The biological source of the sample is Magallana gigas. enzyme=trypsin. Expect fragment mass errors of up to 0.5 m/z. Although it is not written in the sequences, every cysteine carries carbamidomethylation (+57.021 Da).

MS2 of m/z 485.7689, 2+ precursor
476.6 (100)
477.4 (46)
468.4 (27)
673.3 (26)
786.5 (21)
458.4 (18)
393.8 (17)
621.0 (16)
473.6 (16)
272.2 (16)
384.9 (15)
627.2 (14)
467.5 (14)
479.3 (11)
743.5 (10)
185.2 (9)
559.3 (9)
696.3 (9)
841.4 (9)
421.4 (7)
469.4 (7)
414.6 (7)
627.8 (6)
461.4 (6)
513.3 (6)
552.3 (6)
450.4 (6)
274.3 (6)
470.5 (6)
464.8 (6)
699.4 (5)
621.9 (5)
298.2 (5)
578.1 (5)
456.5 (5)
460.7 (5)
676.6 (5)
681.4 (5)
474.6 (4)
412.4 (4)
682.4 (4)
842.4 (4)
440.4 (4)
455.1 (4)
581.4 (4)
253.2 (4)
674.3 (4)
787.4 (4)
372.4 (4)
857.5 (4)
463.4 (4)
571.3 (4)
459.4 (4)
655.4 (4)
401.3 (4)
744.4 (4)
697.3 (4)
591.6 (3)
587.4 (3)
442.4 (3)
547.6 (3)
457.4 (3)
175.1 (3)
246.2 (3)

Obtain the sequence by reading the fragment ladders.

In neutral form, the 2+ precursor at m/z 485.7689 has a mass of 969.523 Da.

y series read C-terminus first; origin at water plus a proton (19.018):
y1 175.1: +156.1 = R
y2 272.2: +97.1 = P
y3 401.3: +129.1 = E
y4 458.4: +57.1 = G
y5 559.3: +100.9 = T
y6 673.3: +114.0 = N
y7 786.5: +113.2 = L/I
y8 857.5: +71.0 = A
Subtracting the last y ion from MH+: 113.0 = L/I

Here is the b series, read from the N-terminus and starting from a proton (1.007):
b2 185.2: +184.2 = possibly A + L/I, or P + S (order not shown)
b3 298.2: +113.0 = L/I
b5 513.3: +215.1 = possibly K/Q + S, or N + T (order not shown)
b? 699.4: +186.1 = possibly W, or A + D, or E + G, or S + V (order not shown)
Delta mass, final b ion to full peptide (MH+ minus water): 253.1 = possibly P + R (order not shown)

The matched peptide reads IAINTGEPR and has a calculated mass of 969.524 Da. These steps cannot tell L from I.

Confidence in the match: very high
Fragment annotation: y1 +R 175.1 | y2 +P 272.2 | y3 +E 401.3 | y4 +G 458.4 | y5 +T 559.3 | y6 +N 673.3 | y7 +I 786.5 | y7++ 393.8 | y8 +A 857.5 | b2 +IA 185.2 | b3 +I 298.2 | b5 +NT 513.3 | b7 +GE 699.4 | y6-H2O 655.4 | y7-H2O++ 384.9 | b6-H2O 552.3 | b7-H2O 681.4 | parent-H2O++ 476.6 | y4 isotope 459.4 | y6 isotope 674.3 | y7 isotope 787.4